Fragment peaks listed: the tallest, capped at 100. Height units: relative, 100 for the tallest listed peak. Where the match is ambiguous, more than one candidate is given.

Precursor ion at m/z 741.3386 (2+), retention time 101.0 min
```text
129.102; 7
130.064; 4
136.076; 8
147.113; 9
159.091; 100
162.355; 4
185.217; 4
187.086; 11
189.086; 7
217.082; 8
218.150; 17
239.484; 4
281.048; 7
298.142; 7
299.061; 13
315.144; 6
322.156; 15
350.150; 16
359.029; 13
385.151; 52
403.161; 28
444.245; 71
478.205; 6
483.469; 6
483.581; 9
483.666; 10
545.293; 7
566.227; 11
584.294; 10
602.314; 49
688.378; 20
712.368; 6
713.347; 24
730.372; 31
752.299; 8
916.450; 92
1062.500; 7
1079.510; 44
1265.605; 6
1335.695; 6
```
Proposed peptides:
- DTWYWQGTPEAK (99%)
Matched intensity: 83%
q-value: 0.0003
Protein: Lysyl oxidase homolog 4 (Loxl4, Q924C6)
Residues: 478-489
Species: Mus musculus
Neutral mass: 1480.663 Da
Stretches of unproven order: D1-T2, P9-E10
Labelled peaks: 147.113: y1; 218.150: y2; 444.245: y4; 545.293: y5; 602.314: y6; 730.372: y7; 916.450: y8; 1079.510: y9; 1265.605: y10; 217.082: b2; 403.161: b3; 566.227: b4; 752.299: b5; 129.102: y1-H2O; 712.368: y7-H2O; 713.347: y7-NH3; 385.151: b3-H2O; 189.086: a2; 298.142: internal PEA; 315.144: internal WQ; 322.156: internal WY-CO; 350.150: internal WY; 478.205: internal YWQ; 136.076: Y immonium; 159.091: W immonium

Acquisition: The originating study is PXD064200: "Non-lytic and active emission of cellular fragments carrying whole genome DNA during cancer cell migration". The specimen is from Mus musculus. Peptides were produced with trypsin as the protease. The mass spectrometer was Orbitrap Fusion.